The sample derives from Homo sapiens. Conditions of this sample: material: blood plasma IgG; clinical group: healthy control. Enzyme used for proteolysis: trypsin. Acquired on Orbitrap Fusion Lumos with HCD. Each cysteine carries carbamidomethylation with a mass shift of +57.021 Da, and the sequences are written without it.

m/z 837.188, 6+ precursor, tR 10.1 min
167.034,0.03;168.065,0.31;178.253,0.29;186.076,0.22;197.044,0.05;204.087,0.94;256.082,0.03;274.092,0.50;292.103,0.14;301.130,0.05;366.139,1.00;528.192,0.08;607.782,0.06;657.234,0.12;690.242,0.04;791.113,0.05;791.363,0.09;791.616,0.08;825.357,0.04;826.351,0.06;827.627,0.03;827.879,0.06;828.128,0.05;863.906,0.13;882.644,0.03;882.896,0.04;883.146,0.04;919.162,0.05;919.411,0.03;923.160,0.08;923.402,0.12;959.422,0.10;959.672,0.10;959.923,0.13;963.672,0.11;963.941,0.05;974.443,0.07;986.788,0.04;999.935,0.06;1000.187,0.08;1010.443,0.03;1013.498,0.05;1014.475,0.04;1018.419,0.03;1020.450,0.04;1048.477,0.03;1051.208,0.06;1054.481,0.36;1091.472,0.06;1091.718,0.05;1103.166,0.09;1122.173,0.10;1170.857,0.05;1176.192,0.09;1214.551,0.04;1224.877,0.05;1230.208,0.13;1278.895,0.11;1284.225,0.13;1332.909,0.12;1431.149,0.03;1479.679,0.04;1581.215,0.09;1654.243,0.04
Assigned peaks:
168.065 HexNAc-2H2O oxonium
186.076 HexNAc-H2O oxonium
204.087 HexNAc oxonium
274.092 NeuAc-H2O oxonium
292.103 NeuAc oxonium
301.130 b2
366.139 HexHexNAc oxonium
528.192 Hex2HexNAc oxonium
607.782 y10++
657.234 HexHexNAcNeuAc oxonium
791.113 Y1++++
791.363 Y1++++ M+1
791.616 Y1++++ M+2
826.351 y6
827.627 Y1+Fuc++++
827.879 Y1+Fuc++++ M+1
828.128 Y1+Fuc++++ M+2
863.906 y14++
923.402 y7
986.788 Y0+++
1013.498 y17++
1020.450 y8
1054.481 Y1+++
1103.166 Y1+Fuc+++
1122.173 Y2+++
1170.857 Y2+Fuc+++
1176.192 Y3+++
1214.551 y10
1230.208 Y4+++
1284.225 Y5+++
1479.679 Y0++
1581.215 Y1++
1654.243 Y1+Fuc++
Best match: HYTN[+2059.7349]SSQDVTVPCRVPPPPPCCHPR (confidence 90%)
Modified residues: an N-glycan of composition HexNAc4Hex5Fuc1NeuAc1 on N4; Monoisotopic mass: 5017.0833 Da; Observed mass: 5017.084 Da; Order not shown by the fragments: H1-Y2, T3-D8, V9-V11, P12-V15, P20-R25